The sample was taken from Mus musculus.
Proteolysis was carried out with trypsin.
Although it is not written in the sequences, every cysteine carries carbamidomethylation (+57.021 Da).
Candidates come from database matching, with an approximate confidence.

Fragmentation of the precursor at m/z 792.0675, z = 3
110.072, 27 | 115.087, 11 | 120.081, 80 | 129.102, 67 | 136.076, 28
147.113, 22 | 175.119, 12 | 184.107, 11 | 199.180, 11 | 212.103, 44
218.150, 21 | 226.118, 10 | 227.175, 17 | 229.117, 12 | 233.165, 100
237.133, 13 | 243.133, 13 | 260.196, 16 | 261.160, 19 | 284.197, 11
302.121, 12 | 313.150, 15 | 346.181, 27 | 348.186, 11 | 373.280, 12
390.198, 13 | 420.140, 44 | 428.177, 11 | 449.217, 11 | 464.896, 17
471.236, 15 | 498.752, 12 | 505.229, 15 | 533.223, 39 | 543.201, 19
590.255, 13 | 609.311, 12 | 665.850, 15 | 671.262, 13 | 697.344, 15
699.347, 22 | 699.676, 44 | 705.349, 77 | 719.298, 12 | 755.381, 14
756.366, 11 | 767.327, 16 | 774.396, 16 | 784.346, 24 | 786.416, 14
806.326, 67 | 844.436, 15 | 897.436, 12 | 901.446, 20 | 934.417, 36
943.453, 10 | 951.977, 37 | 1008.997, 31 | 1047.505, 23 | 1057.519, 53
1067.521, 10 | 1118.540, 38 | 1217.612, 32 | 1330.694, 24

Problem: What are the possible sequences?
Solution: FIPNTDDQIIVALKSEEDNGR (0.99)

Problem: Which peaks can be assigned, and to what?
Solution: 120.081 (imm F), 175.119 (y1), 184.107 (internal-PN-CO), 199.180 (internal-II-CO), 212.103 (internal-PN), 227.175 (internal-II), 233.165 (a2), 261.160 (b2), 284.197 (internal-IVA), 313.150 (internal-PNT), 346.181 (y3), 428.177 (internal-PNTD), 543.201 (internal-PNTDD), 590.255 (y5), 609.311 (y11++), 665.850 (y12++), 671.262 (internal-PNTDDQ), 705.349 (y19+++), 719.298 (y6), 786.416 (y14++), 806.326 (y7), 901.446 (y16++), 934.417 (y8), 943.453 (y17-NH3++), 951.977 (y17++), 1008.997 (y18++), 1047.505 (y9), 1057.519 (y19++), 1118.540 (y10), 1217.612 (y11), 1330.694 (y12)